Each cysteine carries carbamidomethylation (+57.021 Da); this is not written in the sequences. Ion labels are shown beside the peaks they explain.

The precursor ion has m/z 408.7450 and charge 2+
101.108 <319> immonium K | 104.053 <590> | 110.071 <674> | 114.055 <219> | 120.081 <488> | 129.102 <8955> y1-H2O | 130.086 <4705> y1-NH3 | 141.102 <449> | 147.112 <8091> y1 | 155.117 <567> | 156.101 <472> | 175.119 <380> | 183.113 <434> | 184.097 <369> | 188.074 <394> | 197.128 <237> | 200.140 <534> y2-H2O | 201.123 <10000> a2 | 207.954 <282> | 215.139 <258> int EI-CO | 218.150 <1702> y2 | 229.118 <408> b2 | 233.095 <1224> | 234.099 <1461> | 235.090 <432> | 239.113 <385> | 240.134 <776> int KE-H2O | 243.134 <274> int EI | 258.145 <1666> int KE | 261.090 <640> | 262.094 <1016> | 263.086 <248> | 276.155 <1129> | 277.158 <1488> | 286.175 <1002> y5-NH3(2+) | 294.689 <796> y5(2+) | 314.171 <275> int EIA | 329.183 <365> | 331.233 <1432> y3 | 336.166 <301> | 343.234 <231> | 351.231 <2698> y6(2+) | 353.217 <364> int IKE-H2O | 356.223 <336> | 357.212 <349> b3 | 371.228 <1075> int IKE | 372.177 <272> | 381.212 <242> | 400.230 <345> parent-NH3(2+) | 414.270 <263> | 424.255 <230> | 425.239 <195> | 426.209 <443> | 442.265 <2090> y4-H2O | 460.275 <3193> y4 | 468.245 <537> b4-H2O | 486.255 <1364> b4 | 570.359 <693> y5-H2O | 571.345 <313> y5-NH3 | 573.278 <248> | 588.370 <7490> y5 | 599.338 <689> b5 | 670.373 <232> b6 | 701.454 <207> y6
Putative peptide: DIKEIAK - 99%
Mods: none
Formula: C36H65N9O12
Explained intensity: 79%
Cleavages seen: 6 of 6
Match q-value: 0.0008
From protein: Adenosine kinase (ADK, P55263)
Species: Homo sapiens
Precursor neutral mass: 815.475 Da
Residues the ladder does not order: none

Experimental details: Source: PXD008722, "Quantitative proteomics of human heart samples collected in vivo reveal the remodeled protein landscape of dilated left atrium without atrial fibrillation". Organism of origin: Homo sapiens. Deep label-free proteomics of cardiac biopsies taken during mitral valve surgery from patients with mitral valve regurgitation and dilated left atrium but no atrial fibrillation, comparing right atrium, left atrium and left ventricle. These runs cover only right atrial biopsies from three individuals, each pre-fractionated into 12 high-pH fractions. Conditions of this sample: material: right atrium biopsy; clinical group: mitral valve regurgitation; fraction: 2. Enzyme: trypsin. Data were collected with HCD fragmentation on Q Exactive.